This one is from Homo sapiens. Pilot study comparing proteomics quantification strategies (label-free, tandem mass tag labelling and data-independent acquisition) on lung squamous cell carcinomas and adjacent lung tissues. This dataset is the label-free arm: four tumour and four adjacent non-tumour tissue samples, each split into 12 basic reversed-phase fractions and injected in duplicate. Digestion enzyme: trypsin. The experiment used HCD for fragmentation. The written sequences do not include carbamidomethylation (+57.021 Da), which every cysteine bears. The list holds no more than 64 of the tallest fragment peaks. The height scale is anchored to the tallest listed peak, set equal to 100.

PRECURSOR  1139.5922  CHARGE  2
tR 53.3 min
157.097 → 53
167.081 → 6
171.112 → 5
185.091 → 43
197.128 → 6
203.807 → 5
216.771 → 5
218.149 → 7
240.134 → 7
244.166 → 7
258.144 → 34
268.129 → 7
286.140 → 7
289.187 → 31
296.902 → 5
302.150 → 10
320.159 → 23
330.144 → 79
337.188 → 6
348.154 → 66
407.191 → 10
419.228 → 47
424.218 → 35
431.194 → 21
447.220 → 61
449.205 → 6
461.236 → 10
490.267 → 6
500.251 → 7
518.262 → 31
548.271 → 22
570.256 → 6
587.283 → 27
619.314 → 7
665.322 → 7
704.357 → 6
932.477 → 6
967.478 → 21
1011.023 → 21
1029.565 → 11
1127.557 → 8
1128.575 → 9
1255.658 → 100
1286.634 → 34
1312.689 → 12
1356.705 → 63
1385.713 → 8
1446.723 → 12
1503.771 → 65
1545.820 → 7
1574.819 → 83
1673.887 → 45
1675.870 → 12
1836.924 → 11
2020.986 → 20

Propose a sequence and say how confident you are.
[Carbamyl]-ITPSYVAFTPEGERLIGDAAK [confident]

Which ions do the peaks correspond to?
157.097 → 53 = b1
167.081 → 6 = int. PS-H2O
171.112 → 5 = int. VA
185.091 → 43 = int. PS
197.128 → 6 = unassigned
203.807 → 5 = unassigned
216.771 → 5 = unassigned
218.149 → 7 = y2
240.134 → 7 = b2-H2O
244.166 → 7 = unassigned
258.144 → 34 = b2
268.129 → 7 = int. TPS-H2O
286.140 → 7 = int. TPS
289.187 → 31 = y3
296.902 → 5 = unassigned
302.150 → 10 = int. AFT-H2O
320.159 → 23 = int. AFT
330.144 → 79 = int. PSY-H2O
337.188 → 6 = b3-H2O
348.154 → 66 = int. PSY
407.191 → 10 = unassigned
419.228 → 47 = int. VAFT
424.218 → 35 = b4-H2O
431.194 → 21 = unassigned
447.220 → 61 = int. PSYV
449.205 → 6 = int. TPSY
461.236 → 10 = y5
490.267 → 6 = unassigned
500.251 → 7 = unassigned
518.262 → 31 = int. PSYVA
548.271 → 22 = unassigned
570.256 → 6 = unassigned
587.283 → 27 = b5-H2O
619.314 → 7 = unassigned
665.322 → 7 = unassigned
704.357 → 6 = b6
932.477 → 6 = unassigned
967.478 → 21 = unassigned
1011.023 → 21 = y19^2
1029.565 → 11 = y10
1127.557 → 8 = unassigned
1128.575 → 9 = unassigned
1255.658 → 100 = y12
1286.634 → 34 = unassigned
1312.689 → 12 = unassigned
1356.705 → 63 = y13
1385.713 → 8 = unassigned
1446.723 → 12 = unassigned
1503.771 → 65 = y14
1545.820 → 7 = unassigned
1574.819 → 83 = y15
1673.887 → 45 = y16
1675.870 → 12 = unassigned
1836.924 → 11 = y17
2020.986 → 20 = unassigned

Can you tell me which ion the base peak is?
Ion y12 is the peak at m/z 1255.658: the last 12 residues (PEGERLIGDAAK), charge 1+.

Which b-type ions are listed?
b1, b2 and b6.

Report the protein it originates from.
Endoplasmic reticulum chaperone BiP (HSPA5, P11021), residues 61 to 81.

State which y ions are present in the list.
y2, y3, y5, y10, y12, y13, y14, y15, y16, y17 and y19.